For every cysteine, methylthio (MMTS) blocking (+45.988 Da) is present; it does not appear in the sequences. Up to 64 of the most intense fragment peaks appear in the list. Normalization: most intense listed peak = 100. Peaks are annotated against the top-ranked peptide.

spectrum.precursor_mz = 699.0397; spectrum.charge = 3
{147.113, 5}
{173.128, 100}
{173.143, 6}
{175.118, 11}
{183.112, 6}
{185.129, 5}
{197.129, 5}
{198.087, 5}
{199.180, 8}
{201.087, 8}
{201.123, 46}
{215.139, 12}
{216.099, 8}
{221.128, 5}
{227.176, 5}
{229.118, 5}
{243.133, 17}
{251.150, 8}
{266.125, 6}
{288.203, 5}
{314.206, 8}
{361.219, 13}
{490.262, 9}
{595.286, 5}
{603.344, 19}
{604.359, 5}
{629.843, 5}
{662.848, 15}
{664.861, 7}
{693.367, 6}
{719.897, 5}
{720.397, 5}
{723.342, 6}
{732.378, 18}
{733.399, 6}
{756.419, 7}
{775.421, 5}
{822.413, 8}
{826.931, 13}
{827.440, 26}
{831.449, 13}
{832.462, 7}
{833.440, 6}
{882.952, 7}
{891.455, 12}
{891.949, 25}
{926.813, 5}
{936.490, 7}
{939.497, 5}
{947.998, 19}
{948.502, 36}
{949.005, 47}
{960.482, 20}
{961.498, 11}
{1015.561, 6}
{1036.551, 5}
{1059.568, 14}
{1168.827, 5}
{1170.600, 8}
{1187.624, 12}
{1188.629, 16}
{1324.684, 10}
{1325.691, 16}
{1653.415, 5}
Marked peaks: 175.118 is y1 +R, 361.219 is y3 +SV, 490.262 is y4 +E, 603.344 is y5 +L, 732.378 is y6 +E, 831.449 is y7 +V, 1059.568 is y9 +VE, 1187.624 is y10 +Q, 1324.684 is y11 +H, 662.848 is y11++, 826.931 is y14++ +SQL, 891.455 is y15++ +E, 947.998 is y16++ +L, 201.123 is b2 +SL, 314.206 is b3 +L, 1036.551 is b9, 1170.600 is y10-NH3, 882.952 is y15-NH3++, 183.112 is b2-H2O, 173.128 is a2, 693.367 is prec-NH3+++, 198.087 is internal SQ-H2O, 199.180 is internal LL-CO, 215.139 is internal LE-CO, 216.099 is internal SQ, 227.176 is internal LL, 229.118 is internal VE, 243.133 is internal LE, 251.150 is internal LH, 266.125 is internal HQ, 891.949 is y15++ isotope, 948.502 is y16++ isotope, 949.005 is y16++ 2nd isotope, 1188.629 is y10 isotope, 1325.691 is y11 isotope
Rank 1: SLLESQLHQVEVELESVR
How sure: 99%
Formula: C90H151N25O32; Monoisotopic mass: 2094.0957 Da; Error: +0.7 ppm; Protein: Paramyosin, long form (LOC103508718, A0A3Q0IRX6); Protein positions: 625-642; Protein's organism: Diaphorina citri

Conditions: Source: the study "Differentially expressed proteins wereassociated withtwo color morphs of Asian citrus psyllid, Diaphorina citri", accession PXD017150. organism=Diaphorina citri. The proteins underwent trypsin digestion. The peptides were measured on Q Exactive.